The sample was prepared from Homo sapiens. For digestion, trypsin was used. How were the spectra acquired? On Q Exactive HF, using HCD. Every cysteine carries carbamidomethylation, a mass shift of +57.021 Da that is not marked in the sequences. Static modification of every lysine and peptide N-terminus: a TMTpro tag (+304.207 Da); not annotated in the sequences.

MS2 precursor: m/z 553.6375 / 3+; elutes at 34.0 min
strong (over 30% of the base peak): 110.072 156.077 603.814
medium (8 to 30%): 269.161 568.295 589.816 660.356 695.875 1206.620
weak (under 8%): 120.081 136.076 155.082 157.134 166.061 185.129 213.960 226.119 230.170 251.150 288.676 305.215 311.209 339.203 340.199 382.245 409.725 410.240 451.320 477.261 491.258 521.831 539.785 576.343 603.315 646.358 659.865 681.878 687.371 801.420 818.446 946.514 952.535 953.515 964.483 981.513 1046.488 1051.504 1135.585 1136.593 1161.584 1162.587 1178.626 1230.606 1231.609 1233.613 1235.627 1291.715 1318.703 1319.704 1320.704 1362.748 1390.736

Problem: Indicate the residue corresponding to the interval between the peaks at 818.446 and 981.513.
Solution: Observed 163.067, residue mass 163.063, matched to tyrosine (Y).

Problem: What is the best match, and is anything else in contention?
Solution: RDQNYPGAIAIH - confident, 99%

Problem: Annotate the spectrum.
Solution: {"y1": 156.077, "immonium H": 110.072, "b8 2+": 603.814, "b9 2+": 660.356, "b7 2+": 568.295, "b10 2+": 695.875, "b8": 1206.620, "y2": 269.161, "immonium Y": 136.076, "b5 2+": 491.258, "a8": 1178.626, "a10": 1362.748, "internal PGA": 226.119, "a5": 953.515, "whole tag": 305.215, "internal PGAIA": 410.240, "b5": 981.513, "b10": 1390.736, "y3": 340.199, "b5-NH3": 964.483, "b4-NH3": 801.420, "y2-H2O": 251.150, "b2": 576.343, "b9 13C": 1320.704, "b9": 1319.704, "b3-NH3": 687.371, "b4 2+": 409.725, "b6 2+": 539.785, "internal PG": 155.082, "internal PGAI": 339.203, "b7 13C": 1136.593, "internal AI-CO": 157.134, "b2 2+": 288.676, "internal AI": 185.129, "b4": 818.446, "b7": 1135.585, "a9": 1291.715}

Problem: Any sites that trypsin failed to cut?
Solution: The missed-cleavage count is 1, with no cut after R1.